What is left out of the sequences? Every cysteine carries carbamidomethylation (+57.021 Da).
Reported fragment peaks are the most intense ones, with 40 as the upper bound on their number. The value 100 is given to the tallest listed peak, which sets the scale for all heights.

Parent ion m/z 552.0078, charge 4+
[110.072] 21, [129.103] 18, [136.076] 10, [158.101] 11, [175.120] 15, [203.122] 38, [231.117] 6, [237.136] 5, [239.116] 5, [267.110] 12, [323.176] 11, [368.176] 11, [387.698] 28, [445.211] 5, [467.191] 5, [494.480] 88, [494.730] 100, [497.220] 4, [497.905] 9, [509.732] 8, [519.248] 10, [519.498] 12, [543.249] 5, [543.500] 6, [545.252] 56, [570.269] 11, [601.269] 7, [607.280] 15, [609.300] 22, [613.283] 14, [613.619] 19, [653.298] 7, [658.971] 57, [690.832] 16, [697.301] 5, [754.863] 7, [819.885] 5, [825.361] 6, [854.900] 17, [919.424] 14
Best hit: MVHEAEQYKAEDEAQRDR
Est. probability: 99%
PTMs: none; Theoretical neutral mass: 2203.9916 Da; Bonds covered: 13 of 17; From protein: Heat shock 70 kDa protein 6 (HSPA6, P17066); Residues: 520-537; Neutral mass: 2204.002 Da; Order taken from the database: A5-E6, A14-D17
Interpreted peaks: 110.072 immonium H, 136.076 immonium Y, 175.120 y1+, 203.122 a2+, 231.117 b2+, 237.136 int. VH, 239.116 int. HE-CO, 267.110 int. HE, 323.176 y5++, 368.176 b3+, 387.698 y6++, 445.211 y7++, 467.191 int. HEAE, 494.480 y16++++, 494.730 y16++++ 13C, 497.220 b4+, 509.732 y8++, 519.248 y17++++, 519.498 y17++++ 13C, 545.252 y9++, 570.269 y14+++, 609.300 y10++, 613.283 y15+++, 613.619 y15+++ 13C, 658.971 y16+++, 690.832 y11++, 697.301 b6+, 754.863 y12++, 825.361 b7+, 854.900 y14++, 919.424 y15++

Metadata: The sample comes from Homo sapiens. The digest was prepared with trypsin. Fragmentation used: HCD.